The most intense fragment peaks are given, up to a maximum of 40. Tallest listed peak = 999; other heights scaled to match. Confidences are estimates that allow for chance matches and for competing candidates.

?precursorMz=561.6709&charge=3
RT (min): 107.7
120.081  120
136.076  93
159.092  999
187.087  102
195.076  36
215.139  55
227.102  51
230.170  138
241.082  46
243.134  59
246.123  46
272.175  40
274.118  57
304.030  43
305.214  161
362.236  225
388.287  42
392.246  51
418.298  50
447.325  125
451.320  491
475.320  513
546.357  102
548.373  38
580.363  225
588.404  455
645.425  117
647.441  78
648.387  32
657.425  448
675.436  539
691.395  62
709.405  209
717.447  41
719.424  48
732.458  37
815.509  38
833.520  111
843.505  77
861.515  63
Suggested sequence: (tmtpro)-GLLSWIEEK(tmtpro), 0.99
Elemental formula: C66[13C]14H129N13[15N]4O21
Monoisotopic mass: 1681.9900 Da
Error: +0.5 ppm
Explained intensity: 80%
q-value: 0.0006
Protein match: Biliverdin reductase A (Blvra, P46844)
Residues: 210-218
Taxon: Rattus norvegicus
Labelled peaks: imm W at 159.09; b4 at 675.44; b2 at 475.32; y1 at 451.32; b3 at 588.40; b4-18 at 657.43; b1 at 362.24; y2 at 580.36; y3 at 709.41; intact tag at 305.21; a2 at 447.33; a5 at 833.52; a4 at 647.44; b5-18 at 843.51; b5 at 861.52; y3-18 at 691.40; internal IE at 243.13; internal SW at 274.12; internal IE-28 at 215.14; internal SW-28 at 246.12

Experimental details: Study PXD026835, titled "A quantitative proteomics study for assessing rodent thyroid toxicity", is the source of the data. The sample was prepared from Rattus norvegicus. Conditions of this sample: strain: Wistar (RjHan:WI), male; material: liver; fraction: 1. Digest: trypsin. Instrument and fragmentation method: Q Exactive HF, HCD.